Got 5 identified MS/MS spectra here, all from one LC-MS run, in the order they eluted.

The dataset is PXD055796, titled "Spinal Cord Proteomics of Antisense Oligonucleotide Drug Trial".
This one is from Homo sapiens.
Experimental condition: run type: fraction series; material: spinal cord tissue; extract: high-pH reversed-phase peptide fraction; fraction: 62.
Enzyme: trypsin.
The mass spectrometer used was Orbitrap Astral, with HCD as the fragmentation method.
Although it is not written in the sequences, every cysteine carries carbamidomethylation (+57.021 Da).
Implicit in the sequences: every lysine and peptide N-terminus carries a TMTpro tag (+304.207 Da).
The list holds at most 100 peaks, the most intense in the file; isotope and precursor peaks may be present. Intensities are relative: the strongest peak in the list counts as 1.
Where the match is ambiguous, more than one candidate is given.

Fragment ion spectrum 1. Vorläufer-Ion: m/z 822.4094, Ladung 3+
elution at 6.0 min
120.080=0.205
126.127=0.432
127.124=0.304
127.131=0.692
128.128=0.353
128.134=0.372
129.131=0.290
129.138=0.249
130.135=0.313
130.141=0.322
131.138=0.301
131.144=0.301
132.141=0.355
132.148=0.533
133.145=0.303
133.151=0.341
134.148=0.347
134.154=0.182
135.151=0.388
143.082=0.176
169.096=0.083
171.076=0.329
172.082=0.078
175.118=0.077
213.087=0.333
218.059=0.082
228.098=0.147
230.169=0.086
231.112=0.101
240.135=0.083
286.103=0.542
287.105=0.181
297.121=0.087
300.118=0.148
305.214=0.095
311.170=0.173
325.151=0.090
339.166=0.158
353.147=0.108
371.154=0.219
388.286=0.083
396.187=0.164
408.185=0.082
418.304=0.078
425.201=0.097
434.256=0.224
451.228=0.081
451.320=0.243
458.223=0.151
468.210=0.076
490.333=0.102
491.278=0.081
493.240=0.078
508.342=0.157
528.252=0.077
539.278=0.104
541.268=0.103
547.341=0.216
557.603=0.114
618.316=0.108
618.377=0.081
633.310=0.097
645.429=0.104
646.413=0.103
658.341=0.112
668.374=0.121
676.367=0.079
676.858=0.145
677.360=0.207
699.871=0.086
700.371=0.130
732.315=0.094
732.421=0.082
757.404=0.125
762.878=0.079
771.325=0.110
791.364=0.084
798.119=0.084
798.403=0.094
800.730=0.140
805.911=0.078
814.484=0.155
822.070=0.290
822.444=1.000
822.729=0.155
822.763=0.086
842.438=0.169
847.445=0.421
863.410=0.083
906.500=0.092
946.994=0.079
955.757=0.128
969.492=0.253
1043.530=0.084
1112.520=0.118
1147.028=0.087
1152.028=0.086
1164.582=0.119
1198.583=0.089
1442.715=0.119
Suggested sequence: ELAGGDFTSPDASASSCGK (very strong, 99%)
Peak identities: [(120.080, "imm. F"), (126.127, "reporter"), (127.124, "reporter"), (127.131, "reporter"), (128.128, "reporter"), (128.134, "reporter"), (129.131, "reporter"), (129.138, "reporter"), (130.135, "reporter"), (130.141, "reporter"), (131.138, "reporter"), (131.144, "reporter"), (132.141, "reporter"), (132.148, "reporter"), (133.145, "reporter"), (133.151, "reporter"), (134.148, "reporter"), (134.154, "reporter"), (135.151, "reporter"), (305.214, "tag ion"), (434.256, "b(1)"), (451.320, "y(1)"), (490.333, "y(2)-H2O"), (508.342, "y(2)"), (547.341, "b(2)"), (618.377, "b(3)"), (633.310, "y(10)-H2O(2+)"), (668.374, "y(3)"), (732.421, "b(5)"), (842.438, "y(5)"), (847.445, "b(6)"), (1164.582, "b(9)-H2O")]

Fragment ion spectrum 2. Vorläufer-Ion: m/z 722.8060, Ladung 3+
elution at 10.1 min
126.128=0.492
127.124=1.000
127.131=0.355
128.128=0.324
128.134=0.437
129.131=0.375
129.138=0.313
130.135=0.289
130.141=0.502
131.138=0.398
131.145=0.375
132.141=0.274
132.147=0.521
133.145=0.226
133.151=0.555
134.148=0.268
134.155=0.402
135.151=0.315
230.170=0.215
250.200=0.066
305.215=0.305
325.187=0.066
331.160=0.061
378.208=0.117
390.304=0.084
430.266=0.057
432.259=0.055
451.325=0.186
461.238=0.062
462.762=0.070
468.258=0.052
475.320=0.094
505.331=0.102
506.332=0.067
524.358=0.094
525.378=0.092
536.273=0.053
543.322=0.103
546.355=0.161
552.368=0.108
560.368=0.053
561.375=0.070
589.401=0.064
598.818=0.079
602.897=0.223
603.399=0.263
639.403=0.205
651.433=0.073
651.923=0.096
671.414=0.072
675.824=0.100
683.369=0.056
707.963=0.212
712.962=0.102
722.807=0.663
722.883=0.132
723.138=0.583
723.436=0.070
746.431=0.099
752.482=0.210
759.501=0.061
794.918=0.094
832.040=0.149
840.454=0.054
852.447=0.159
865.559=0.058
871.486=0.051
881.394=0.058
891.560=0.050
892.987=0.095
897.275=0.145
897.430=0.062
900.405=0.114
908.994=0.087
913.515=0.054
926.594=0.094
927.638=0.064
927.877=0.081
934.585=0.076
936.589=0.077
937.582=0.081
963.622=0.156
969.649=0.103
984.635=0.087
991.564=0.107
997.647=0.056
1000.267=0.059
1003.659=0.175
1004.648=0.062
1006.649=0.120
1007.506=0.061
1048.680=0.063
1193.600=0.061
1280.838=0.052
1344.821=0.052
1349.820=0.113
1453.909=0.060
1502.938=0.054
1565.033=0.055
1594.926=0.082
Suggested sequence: LSPGKLPILSTK (very strong, 99%)
Peak identities: [(126.128, "reporter"), (127.124, "reporter"), (127.131, "reporter"), (128.128, "reporter"), (128.134, "reporter"), (129.131, "reporter"), (129.138, "reporter"), (130.135, "reporter"), (130.141, "reporter"), (131.138, "reporter"), (131.145, "reporter"), (132.141, "reporter"), (132.147, "reporter"), (133.145, "reporter"), (133.151, "reporter"), (134.148, "reporter"), (134.155, "reporter"), (135.151, "reporter"), (305.215, "tag ion"), (390.304, "a(1)"), (451.325, "y(1)"), (505.331, "b(2)"), (506.332, "b(2) 13C"), (546.355, "b(5)(2+)"), (552.368, "y(2)"), (602.897, "b(6)(2+)"), (603.399, "b(6)(2+) 13C"), (639.403, "y(3)"), (651.433, "b(7)(2+)"), (707.963, "b(8)(2+)"), (722.807, "precursor(3+)"), (723.138, "precursor(3+) 13C"), (752.482, "y(4)"), (865.559, "y(5)"), (1565.033, "y(9)")]

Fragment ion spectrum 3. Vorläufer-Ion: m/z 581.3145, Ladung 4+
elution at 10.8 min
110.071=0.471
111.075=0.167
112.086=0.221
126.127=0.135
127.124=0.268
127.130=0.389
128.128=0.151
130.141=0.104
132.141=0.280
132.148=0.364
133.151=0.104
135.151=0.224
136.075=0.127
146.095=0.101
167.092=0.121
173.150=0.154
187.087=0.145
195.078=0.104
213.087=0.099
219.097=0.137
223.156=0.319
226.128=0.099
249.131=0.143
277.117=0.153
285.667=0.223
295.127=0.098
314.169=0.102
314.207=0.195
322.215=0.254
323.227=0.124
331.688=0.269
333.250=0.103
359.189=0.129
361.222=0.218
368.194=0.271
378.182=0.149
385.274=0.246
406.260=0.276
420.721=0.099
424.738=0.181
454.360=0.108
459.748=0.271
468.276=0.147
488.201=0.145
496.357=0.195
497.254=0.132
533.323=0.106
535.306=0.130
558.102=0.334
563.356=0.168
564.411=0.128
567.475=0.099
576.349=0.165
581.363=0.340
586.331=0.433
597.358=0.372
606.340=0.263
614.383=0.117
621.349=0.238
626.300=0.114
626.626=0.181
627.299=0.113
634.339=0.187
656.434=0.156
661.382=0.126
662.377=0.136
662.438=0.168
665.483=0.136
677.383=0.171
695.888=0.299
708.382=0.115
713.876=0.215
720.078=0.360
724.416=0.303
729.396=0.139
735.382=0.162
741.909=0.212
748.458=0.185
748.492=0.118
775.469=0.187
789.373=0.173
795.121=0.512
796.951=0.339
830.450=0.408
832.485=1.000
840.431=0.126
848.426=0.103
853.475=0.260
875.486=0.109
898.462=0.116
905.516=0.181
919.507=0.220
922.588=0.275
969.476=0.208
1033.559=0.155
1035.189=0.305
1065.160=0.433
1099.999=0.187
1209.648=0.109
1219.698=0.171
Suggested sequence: TEAEIAHIALETLEGHQR (very strong, 99%)
Peak identities: [(110.071, "imm. H"), (112.086, "imm. R-NH3"), (126.127, "reporter"), (127.124, "reporter"), (127.130, "reporter"), (128.128, "reporter"), (130.141, "reporter"), (132.141, "reporter"), (132.148, "reporter"), (133.151, "reporter"), (135.151, "reporter"), (249.131, "y(4)(2+)"), (406.260, "b(1)"), (420.721, "y(7)(2+)"), (497.254, "y(4)"), (535.306, "b(2)"), (606.340, "b(3)"), (626.300, "y(5)"), (677.383, "b(10)(2+)"), (735.382, "b(4)"), (741.909, "b(11)(2+)"), (830.450, "b(5)-H2O"), (840.431, "y(7)"), (919.507, "b(6)"), (969.476, "y(8)")]

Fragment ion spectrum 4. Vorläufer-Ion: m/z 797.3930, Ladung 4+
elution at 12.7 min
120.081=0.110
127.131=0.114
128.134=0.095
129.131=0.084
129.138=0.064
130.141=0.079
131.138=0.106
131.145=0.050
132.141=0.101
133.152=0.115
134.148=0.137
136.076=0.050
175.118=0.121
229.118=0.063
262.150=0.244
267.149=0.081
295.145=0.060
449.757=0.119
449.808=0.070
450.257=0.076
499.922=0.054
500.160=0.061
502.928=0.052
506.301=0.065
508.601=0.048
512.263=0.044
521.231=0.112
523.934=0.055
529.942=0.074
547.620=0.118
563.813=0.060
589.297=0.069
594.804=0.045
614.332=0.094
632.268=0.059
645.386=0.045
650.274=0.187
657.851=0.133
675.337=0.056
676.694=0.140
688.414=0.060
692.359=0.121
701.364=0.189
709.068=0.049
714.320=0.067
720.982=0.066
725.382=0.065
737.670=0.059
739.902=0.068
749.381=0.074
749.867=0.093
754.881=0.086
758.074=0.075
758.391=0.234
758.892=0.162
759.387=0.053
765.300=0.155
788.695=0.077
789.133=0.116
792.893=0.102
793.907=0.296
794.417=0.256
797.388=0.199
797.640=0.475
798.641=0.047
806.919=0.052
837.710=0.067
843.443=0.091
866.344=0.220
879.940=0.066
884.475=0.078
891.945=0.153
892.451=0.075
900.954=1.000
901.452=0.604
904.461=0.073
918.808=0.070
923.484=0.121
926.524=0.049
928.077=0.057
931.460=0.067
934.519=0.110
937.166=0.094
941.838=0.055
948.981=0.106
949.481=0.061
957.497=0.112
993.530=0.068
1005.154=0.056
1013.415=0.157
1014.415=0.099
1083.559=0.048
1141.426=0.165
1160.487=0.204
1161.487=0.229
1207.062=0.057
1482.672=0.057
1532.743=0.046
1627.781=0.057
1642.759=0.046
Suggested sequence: QRPPDLDTSSNAVDLLFFTDESGDSR (very strong, 98%)
Peak identities: [(120.081, "imm. F"), (127.131, "reporter"), (128.134, "reporter"), (129.131, "reporter"), (129.138, "reporter"), (130.141, "reporter"), (131.138, "reporter"), (131.145, "reporter"), (132.141, "reporter"), (133.152, "reporter"), (134.148, "reporter"), (175.118, "y(1)"), (229.118, "int DL"), (262.150, "y(2)"), (267.149, "int FF-CO"), (295.145, "int FF"), (449.757, "b(5)(2+)"), (450.257, "b(5)(2+) 13C"), (506.301, "b(6)(2+)"), (521.231, "y(5)"), (563.813, "b(7)(2+)"), (614.332, "b(8)(2+)"), (632.268, "y(6)-H2O"), (650.274, "y(6)"), (657.851, "b(9)(2+)"), (692.359, "b(10)-H2O(2+)"), (701.364, "b(10)(2+)"), (749.381, "b(11)-H2O(2+)"), (758.391, "b(11)(2+)"), (758.892, "b(11)(2+) 13C"), (759.387, "b(11)(2+) 13C2"), (765.300, "y(7)"), (792.893, "precursor-H2O(4+)"), (793.907, "b(12)(2+)"), (797.388, "precursor(4+)"), (797.640, "precursor(4+) 13C"), (843.443, "b(13)(2+)"), (866.344, "y(8)"), (891.945, "b(14)-H2O(2+)"), (892.451, "b(14)-H2O(2+) 13C"), (900.954, "b(14)(2+)"), (901.452, "b(14)(2+) 13C"), (948.981, "b(15)-NH3(2+)"), (949.481, "b(15)-NH3(2+) 13C"), (957.497, "b(15)(2+)"), (1013.415, "y(9)"), (1014.415, "y(9) 13C"), (1160.487, "y(10)"), (1161.487, "y(10) 13C")]

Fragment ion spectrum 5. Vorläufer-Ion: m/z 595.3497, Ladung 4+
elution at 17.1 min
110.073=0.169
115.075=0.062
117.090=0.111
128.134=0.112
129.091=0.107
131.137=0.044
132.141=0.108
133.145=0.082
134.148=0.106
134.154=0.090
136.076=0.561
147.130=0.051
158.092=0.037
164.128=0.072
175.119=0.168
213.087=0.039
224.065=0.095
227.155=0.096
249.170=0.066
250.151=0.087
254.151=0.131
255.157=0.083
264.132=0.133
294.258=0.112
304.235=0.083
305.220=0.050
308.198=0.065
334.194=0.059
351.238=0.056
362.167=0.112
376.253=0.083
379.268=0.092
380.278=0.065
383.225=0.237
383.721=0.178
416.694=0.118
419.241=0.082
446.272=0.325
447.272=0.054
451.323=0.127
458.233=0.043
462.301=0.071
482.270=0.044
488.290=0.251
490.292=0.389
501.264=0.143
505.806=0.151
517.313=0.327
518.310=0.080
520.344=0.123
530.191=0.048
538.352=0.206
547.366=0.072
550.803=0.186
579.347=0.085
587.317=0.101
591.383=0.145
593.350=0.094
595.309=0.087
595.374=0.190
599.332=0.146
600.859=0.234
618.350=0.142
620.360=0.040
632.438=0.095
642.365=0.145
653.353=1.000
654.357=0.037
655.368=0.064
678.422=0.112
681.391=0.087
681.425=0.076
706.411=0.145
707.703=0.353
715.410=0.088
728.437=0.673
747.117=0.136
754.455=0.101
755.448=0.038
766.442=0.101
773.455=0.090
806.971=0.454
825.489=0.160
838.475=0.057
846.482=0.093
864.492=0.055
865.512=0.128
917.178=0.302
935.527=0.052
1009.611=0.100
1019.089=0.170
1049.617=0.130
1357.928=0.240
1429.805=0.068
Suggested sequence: ANYLASPPLVIAYAIAGTIR (strong, 90%)
Peak identities: [(128.134, "reporter"), (131.137, "reporter"), (132.141, "reporter"), (133.145, "reporter"), (134.148, "reporter"), (134.154, "reporter"), (136.076, "imm. Y"), (158.092, "y(1)-NH3"), (175.119, "y(1)"), (250.151, "y(5)-H2O(2+)"), (308.198, "int PPL"), (376.253, "b(1)"), (446.272, "y(4)"), (447.272, "y(4) 13C"), (462.301, "a(2)"), (490.292, "b(2)"), (517.313, "y(5)"), (520.344, "int PPLVI"), (591.383, "int PPLVIA"), (653.353, "b(3)"), (654.357, "b(3) 13C"), (766.442, "b(4)"), (806.971, "y(16)(2+)"), (846.482, "y(8)-H2O"), (864.492, "y(8)"), (935.527, "y(9)")]